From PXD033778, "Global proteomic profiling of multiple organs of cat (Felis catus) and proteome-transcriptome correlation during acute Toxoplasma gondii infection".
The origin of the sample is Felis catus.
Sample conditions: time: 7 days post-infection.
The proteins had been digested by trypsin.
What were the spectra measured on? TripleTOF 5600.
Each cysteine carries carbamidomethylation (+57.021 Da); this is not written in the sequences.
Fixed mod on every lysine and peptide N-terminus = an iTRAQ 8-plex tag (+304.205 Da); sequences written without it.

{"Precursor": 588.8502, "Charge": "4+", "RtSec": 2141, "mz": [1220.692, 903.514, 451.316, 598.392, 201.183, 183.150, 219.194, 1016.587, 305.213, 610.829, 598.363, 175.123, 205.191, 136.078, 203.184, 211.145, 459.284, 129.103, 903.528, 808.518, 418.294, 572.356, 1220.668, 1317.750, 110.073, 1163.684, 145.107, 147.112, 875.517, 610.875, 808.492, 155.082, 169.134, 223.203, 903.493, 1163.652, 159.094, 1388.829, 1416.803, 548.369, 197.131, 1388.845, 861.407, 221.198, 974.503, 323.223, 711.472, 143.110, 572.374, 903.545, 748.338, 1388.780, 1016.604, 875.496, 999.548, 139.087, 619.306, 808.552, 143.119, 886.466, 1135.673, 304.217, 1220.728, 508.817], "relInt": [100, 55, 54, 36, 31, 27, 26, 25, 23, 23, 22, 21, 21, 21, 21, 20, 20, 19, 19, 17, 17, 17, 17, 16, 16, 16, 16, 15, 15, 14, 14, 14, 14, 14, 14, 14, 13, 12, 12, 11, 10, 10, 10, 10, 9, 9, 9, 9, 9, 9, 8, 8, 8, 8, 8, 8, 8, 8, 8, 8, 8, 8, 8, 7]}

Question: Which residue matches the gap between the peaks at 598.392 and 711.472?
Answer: Delta = 113.080; match: leucine or isoleucine (L/I) (residue mass 113.084).

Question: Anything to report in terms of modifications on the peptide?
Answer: No.

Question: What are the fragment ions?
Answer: 451.32 [y(1) +K], 598.39 [y(2) +F], 711.47 [y(3) +L], 808.52 [y(4) +P], 418.29 [b(1) +I], 323.22 [b(3)(2+) +AR], 903.51 [b(5) +EE], 1016.60 [b(6) +I], 1163.68 [b(7) +F], 1220.69 [b(8) +G], 1317.75 [b(9) +P], 1416.80 [b(10) +V], 1135.67 [a(7)], 305.21 [intact tag]

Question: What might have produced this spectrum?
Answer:
- IAREEIFGPVQPLFK (prob. 99%)

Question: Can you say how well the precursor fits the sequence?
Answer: Calculated m/z 588.8529 implies an error of -4.7 ppm.

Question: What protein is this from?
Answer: Aldehyde dehydrogenase domain-containing protein (ALDH1B1, A0ABI7WQ65), residues 414 to 428.

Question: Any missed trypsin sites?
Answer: The count is 1, after R3.

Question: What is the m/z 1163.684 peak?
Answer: mz=1163.684; ion=b(7); description=the first 7 residues (IAREEIF), charge 1+